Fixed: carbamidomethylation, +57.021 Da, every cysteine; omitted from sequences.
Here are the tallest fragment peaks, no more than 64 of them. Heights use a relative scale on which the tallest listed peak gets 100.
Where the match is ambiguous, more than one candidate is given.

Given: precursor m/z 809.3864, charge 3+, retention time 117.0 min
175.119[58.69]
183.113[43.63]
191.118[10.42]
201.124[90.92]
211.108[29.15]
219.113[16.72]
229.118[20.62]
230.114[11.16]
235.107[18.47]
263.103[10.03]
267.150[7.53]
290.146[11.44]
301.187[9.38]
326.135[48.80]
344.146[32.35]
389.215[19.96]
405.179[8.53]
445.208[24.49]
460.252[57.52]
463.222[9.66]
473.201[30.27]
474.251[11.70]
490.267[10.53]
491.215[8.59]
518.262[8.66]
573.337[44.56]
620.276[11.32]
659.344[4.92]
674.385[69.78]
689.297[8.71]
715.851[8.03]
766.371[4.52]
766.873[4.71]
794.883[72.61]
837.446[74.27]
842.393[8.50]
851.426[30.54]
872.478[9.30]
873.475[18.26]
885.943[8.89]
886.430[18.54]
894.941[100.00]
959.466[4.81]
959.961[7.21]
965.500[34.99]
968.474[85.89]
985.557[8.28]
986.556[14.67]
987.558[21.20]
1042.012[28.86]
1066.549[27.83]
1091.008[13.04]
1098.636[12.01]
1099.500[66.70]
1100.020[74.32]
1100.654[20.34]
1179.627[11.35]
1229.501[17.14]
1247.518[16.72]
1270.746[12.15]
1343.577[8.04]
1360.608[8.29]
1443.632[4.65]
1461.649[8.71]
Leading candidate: EVDFFSIGTNDLTQYTLAVDR with a sodium ion in place of a proton (+21.982 Da) (unlocalised)
Match confidence: high
Protein match: Phosphoenolpyruvate-protein phosphotransferase (ptsI, P08839) | Taxon: Escherichia coli | Measured neutral mass: 2425.137 Da
Peak annotations: 894.941 = y16^2+ | 201.124 = a2 | 968.474 = y17^2+ | 837.446 = y7 | 794.883 = y14^2+ | 674.385 = y6 | 175.119 = y1 | 460.252 = y4 | 326.135 = b3-18 | 573.337 = y5 | 965.500 = y8 | 344.146 = b3 | 851.426 = y15^2+ | 473.201 = b4-18 | 211.108 = b2-18 | 1042.012 = y18^2+ | 1066.549 = y9 | 229.118 = b2 | 389.215 = y3 | 886.430 = y16-17^2+ | 235.107 = int FS | 1229.501 = b11-18 | 1247.518 = b11 | 1091.008 = y19-17^2+ | 474.251 = y8-18^2+ | 290.146 = y2 | 1179.627 = y10 | 620.276 = b5-18 | 230.114 = int TQ | 263.103 = int DF | 463.222 = a4 | 885.943 = y16-18^2+ | 1461.649 = b13 | 491.215 = b4 | 1360.608 = b12 | 1343.577 = b12-17 | 715.851 = y12^2+ | 959.961 = y17-17^2+ | 959.466 = y17-18^2+ | 766.873 = y13^2+ 13C | 1443.632 = b13-18 | 766.371 = y13^2+

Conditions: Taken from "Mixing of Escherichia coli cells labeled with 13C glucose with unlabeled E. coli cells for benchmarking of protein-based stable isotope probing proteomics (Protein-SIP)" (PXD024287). The material is from Escherichia coli. Conditions of this sample: strain: K-12; material: cell pellet; medium: M9 minimal medium with glucose. Cleavage enzyme: trypsin. Spectra were acquired by HCD fragmentation; the instrument was Q Exactive Plus.